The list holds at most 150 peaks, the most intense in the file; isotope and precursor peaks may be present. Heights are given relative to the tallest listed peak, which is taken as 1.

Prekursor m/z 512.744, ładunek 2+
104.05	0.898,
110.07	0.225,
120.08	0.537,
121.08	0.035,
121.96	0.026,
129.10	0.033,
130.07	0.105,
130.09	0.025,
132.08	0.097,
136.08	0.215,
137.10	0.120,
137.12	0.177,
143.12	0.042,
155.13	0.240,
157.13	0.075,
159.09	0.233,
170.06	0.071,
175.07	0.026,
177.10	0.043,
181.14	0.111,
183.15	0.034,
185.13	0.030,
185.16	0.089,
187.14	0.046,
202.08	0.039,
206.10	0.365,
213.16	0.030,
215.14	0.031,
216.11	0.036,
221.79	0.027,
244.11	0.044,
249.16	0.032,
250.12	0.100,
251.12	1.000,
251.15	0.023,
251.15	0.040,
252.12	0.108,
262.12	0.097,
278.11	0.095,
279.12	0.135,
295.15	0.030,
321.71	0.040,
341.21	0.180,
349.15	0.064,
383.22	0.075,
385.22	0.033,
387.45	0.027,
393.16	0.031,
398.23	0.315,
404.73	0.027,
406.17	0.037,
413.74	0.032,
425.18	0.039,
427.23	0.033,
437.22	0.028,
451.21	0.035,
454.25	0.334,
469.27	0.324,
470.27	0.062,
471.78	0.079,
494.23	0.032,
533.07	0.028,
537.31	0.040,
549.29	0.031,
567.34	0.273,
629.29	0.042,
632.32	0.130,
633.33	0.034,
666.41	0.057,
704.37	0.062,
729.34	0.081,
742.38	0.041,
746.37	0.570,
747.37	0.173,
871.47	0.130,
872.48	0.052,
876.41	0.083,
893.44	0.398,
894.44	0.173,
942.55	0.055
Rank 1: MFNYAGWK[+8.0142] - near certain, 99%
Modified residues: a heavy SILAC label on K8 | Theoretical neutral mass: 1023.4728 Da | Explained intensity: 66% | Bond coverage: 7 of 7 | Protein: Ceramide synthase 2 (CERS2, Q96G23) | Residues: 251-258 | Species: Homo sapiens | Observed mass: 1023.473 Da
Annotated peaks:
- imm. M, 104.05
- imm. F, 120.08
- imm. F 13C, 121.08
- imm. Y, 136.08
- y1-H2O, 137.12
- y1, 155.13
- imm. W, 159.09
- int. GW-CO, 216.11
- int. GW, 244.11
- int. NY-CO, 250.12
- a2, 251.12
- a2 13C, 252.12
- int. FN, 262.12
- int. NY, 278.11
- b2, 279.12
- y2, 341.21
- int. NYA, 349.15
- b3, 393.16
- y3, 398.23
- int. NYAG, 406.17
- int. FNY, 425.18
- y4, 469.27
- y4 13C, 470.27
- y5, 632.32
- y5 13C, 633.33
- y6-NH3, 729.34
- y6, 746.37
- y6 13C, 747.37
- y7-NH3, 876.41
- y7, 893.44
- y7 13C, 894.44

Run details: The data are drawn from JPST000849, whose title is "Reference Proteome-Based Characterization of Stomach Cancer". The sample under study is from Homo sapiens. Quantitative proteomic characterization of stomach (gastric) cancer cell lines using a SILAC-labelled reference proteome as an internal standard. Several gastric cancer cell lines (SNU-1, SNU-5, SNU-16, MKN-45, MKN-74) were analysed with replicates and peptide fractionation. Experimental condition: strain: SNU-1; material: cells; health: stomach cancer; fraction: fraction 7. Peptides were generated by digestion with trypsin. The measurements used Q Exactive as the mass spectrometer and HCD for fragmentation.